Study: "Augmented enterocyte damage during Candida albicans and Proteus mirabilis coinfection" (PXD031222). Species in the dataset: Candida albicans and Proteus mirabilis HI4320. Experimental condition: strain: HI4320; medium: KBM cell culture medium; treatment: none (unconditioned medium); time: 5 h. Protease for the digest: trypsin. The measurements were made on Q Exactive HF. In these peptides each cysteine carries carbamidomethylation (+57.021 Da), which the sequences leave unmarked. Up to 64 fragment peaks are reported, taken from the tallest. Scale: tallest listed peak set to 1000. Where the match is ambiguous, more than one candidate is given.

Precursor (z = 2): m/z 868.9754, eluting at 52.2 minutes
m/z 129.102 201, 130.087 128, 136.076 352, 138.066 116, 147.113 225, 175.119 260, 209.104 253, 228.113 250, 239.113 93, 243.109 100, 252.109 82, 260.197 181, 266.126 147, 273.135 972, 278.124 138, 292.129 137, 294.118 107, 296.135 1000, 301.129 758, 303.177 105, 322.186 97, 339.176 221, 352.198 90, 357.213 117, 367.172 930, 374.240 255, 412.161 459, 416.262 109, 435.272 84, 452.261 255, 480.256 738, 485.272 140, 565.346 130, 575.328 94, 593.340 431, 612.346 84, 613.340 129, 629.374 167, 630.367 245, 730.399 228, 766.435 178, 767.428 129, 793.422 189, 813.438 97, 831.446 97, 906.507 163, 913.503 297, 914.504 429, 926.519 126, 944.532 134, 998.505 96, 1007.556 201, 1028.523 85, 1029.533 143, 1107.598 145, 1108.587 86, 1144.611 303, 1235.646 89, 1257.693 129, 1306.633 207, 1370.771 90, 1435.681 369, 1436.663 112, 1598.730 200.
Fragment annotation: 147.113 -> y1, 260.197 -> y2, 374.240 -> y3, 793.422 -> y6, 906.507 -> y7, 1007.556 -> y8, 1144.611 -> y9, 1257.693 -> y10, 1370.771 -> y11, 296.135 -> b3, 367.172 -> b4, 480.256 -> b5, 593.340 -> b6, 730.399 -> b7, 831.446 -> b8, 944.532 -> b9, 1107.598 -> b10, 1235.646 -> b11, 129.102 -> y1-H2O, 130.087 -> y1-NH3, 357.213 -> y3-NH3, 485.272 -> y4-NH3, 278.124 -> b3-H2O, 575.328 -> b6-H2O, 813.438 -> b8-H2O, 926.519 -> b9-H2O, 339.176 -> a4, 452.261 -> a5, 565.346 -> a6, 209.104 -> internal-HA, 239.113 -> internal-HT, 243.109 -> internal-QN, 266.126 -> internal-GHA, 292.129 -> internal-YQ, 322.186 -> internal-HAL, 352.198 -> internal-LHT, 435.272 -> internal-HALL, 136.076 -> immonium Y
Candidates:
* TGHALLHTLYQQNLK	0.99
Elemental formula: C78H125N23O22 | Calculated monoisotopic mass: 1735.9370 Da | Error: -0.4 ppm | Intensity explained: 58% | Cleavages seen: 12 of 14 | Source protein: Succinate dehydrogenase flavoprotein subunit (sdhA, B4ESQ7) | Residues: 141-155 | Neutral mass: 1735.936 Da
Probably co-isolated: HYENYDFHNVIQR, charge 2, m/z 867.90; its peaks: 175.119 -> y1, 301.129 -> b2, 303.177 -> y2, 416.262 -> y3, 629.374 -> y5, 766.435 -> y6, 913.503 -> y7, 1028.523 -> y8